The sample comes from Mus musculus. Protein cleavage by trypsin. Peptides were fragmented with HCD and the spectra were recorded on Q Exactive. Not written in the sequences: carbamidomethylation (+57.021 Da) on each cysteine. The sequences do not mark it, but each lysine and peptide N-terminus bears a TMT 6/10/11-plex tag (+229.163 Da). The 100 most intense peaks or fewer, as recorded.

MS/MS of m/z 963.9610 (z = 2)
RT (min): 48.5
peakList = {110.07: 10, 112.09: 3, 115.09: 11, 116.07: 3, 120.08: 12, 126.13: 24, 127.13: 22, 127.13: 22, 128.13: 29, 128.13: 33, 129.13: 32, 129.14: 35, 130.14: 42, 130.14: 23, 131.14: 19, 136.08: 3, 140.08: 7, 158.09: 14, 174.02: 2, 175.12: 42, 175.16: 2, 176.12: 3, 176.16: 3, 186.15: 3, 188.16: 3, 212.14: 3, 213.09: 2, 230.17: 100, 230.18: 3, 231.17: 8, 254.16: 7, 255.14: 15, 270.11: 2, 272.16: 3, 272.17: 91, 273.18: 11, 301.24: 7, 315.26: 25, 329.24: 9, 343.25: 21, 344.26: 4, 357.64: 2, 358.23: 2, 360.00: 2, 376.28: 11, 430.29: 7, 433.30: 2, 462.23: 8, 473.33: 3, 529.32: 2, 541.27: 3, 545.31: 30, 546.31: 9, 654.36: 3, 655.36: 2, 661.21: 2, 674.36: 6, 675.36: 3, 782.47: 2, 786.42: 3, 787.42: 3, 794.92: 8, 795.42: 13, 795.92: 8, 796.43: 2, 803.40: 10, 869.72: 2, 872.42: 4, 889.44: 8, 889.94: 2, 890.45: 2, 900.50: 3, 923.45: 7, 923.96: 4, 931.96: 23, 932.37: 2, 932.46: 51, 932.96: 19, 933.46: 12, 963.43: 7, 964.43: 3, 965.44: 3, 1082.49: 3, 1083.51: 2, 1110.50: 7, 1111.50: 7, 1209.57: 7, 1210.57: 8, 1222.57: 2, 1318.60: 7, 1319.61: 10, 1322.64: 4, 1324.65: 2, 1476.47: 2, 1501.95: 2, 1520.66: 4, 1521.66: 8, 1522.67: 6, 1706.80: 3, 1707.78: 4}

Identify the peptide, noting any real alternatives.
ISDEECFVLGM[Oxidation]EPR (99%)

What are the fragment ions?
175.12: y1+ | 272.17: y2+ | 343.25: b1+ | 430.29: b2+ | 545.31: b3+ | 674.36: b4+ | 803.40: b5+ | 1110.50: b7+ | 1209.57: b8+ | 1322.64: b9+ | 158.09: y1-NH3+ | 254.16: y2-H2O+ | 255.14: y2-NH3+ | 541.27: y5-CH4SO+ | 654.36: y6-CH4SO+ | 900.50: y8-CH4SO+ | 1318.60: y11-CH4SO+ | 1520.66: y13-CH4SO+ | 315.26: a1+ | 931.96: prec-CH4SO++ | 112.09: R-NH3 immonium | 120.08: F immonium | 230.17: whole tag | 126.13: reporter ion | 127.13: reporter ion | 127.13: reporter ion | 128.13: reporter ion | 128.13: reporter ion | 129.13: reporter ion | 129.14: reporter ion | 130.14: reporter ion | 130.14: reporter ion | 131.14: reporter ion | 176.12: y1+ isotope | 231.17: whole tag isotope | 273.18: y2+ isotope | 344.26: b1+ isotope | 546.31: b3+ isotope | 655.36: y6-CH4SO+ isotope | 675.36: b4+ isotope | 1111.50: b7+ isotope | 1210.57: b8+ isotope | 1319.61: y11-CH4SO+ isotope

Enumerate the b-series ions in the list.
b1, b2, b3, b4, b5, b7, b8 and b9.